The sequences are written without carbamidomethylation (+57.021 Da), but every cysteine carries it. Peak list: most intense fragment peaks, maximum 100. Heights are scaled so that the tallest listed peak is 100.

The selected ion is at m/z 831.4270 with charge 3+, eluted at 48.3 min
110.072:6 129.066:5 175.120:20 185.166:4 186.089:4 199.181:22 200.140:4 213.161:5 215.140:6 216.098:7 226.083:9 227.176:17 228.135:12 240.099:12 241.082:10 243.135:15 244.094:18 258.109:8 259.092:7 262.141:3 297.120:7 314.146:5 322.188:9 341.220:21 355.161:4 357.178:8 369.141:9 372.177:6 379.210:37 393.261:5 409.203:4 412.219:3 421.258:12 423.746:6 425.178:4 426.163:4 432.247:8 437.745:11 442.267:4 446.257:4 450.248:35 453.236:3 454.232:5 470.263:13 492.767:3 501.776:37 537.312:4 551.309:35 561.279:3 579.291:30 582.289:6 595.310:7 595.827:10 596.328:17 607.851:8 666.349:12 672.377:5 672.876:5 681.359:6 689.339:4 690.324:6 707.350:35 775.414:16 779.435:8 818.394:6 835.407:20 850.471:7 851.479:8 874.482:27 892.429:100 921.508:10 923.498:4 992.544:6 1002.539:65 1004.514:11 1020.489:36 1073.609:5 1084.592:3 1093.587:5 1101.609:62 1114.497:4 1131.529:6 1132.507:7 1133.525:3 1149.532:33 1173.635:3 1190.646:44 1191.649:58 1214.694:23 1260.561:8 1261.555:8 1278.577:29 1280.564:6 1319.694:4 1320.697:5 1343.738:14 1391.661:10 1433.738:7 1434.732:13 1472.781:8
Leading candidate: GLLHPQEVQVLEEQGQQEAGFR
Assignment confidence: 99%
Lower-ranked matches: none found
Modified residues: none
Elemental formula: C108H170N32O36
Calculated mass: 2491.2455 Da
Precursor error: +5.5 ppm
Explained intensity: 74%
Bond coverage: 16 of 21
Neutral mass: 2491.259 Da
Assignments:
y1 175.120
y2 322.188
y3 379.210
y4 450.248
y5 579.291
y6 707.350
y7 835.407
y8 892.429
y9 1020.489
y10 1149.532
y11 1278.577
y12 1391.661
b4 421.258
b7 775.414
b8 874.482
b8++ 437.745
b9 1002.539
b9++ 501.776
b10 1101.609
b10++ 551.309
b11 1214.694
b11++ 607.851
b12 1343.738
b12++ 672.377
b13 1472.781
y5-H2O 561.279
y6-H2O 689.339
y6-NH3 690.324
y7-H2O++ 409.203
y10-H2O 1131.529
y10-NH3 1132.507
y11-H2O 1260.561
y11-NH3 1261.555
b9-H2O++ 492.767
b10-NH3 1084.592
a4 393.261
a10 1073.609
int(AG) 129.066
int(VL-CO) 185.166
int(QG) 186.089
int(LL-CO) 199.181
int(VQ-CO) 200.140
int(VL) 213.161
int(LE-CO) 215.140
int(LL) 227.176
int(VQ) 228.135
int(QE-H2O) 240.099
int(EE-H2O) 241.082
int(LE) 243.135
int(QE) 258.109
int(EE) 259.092
int(QGQ) 314.146
int(QVL) 341.220
int(PQE) 355.161
int(QEV) 357.178
int(LEE) 372.177
int(PQEV) 454.232
int(QVLE) 470.263
int(PQEVQ) 582.289
int(PQEVQV) 681.359
imm H 110.072
b12++ iso1 672.876

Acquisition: Taxon: Homo sapiens. Fragmentation by HCD.